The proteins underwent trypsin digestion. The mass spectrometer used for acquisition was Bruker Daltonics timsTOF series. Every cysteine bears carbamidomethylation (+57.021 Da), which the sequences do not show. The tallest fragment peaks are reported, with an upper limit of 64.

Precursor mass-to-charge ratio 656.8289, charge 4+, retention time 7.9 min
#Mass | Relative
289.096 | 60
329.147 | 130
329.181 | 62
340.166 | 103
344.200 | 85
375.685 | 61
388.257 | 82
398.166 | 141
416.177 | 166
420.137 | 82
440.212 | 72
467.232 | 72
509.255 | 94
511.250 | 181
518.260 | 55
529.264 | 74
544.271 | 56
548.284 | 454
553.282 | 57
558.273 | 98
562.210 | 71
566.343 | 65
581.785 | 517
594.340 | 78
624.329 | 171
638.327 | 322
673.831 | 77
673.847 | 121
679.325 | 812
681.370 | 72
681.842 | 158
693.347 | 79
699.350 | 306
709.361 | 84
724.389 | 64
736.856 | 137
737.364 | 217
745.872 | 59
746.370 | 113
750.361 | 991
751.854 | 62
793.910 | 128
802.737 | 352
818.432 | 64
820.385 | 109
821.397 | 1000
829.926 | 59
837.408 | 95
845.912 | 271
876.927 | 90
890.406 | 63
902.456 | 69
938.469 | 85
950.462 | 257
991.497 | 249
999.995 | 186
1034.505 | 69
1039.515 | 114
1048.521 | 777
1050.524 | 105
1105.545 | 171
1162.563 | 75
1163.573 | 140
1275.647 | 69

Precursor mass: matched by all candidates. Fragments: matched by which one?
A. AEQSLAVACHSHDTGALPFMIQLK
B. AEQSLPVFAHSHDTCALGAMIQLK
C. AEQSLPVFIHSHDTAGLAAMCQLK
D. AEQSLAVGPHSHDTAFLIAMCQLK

AEQSLPVFIHSHDTAGLAAMCQLK, listed as C. Number of matched b and y ions: 6 for A, 9 for B, 21 for C and 11 for D.

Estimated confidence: secure
Peaks accounted for:
m/z 289.096: int(CQ)
m/z 329.147: b3
m/z 329.181: int(QSL)
m/z 340.166: y5 2+
m/z 375.685: y6 2+
m/z 388.257: y3
m/z 398.166: b4-H2O
m/z 416.177: b4
m/z 420.137: int(MCQ)
m/z 511.250: b5-H2O
m/z 529.264: b5
m/z 548.284: y4
m/z 553.282: b10-NH3 2+
m/z 594.340: int(PVFIH)
m/z 673.847: b12 2+
m/z 679.325: y5
m/z 681.370: int(PVFIHS)
m/z 699.350: y19 3+
m/z 750.361: y6
m/z 751.854: y14 2+
m/z 820.385: y15 2+
m/z 821.397: y7
m/z 845.912: b16 2+
m/z 876.927: y16 2+
m/z 902.456: b17 2+
m/z 950.462: y17 2+
m/z 991.497: y9
m/z 999.995: y18 2+
m/z 1039.515: y19-H2O 2+
m/z 1048.521: y19 2+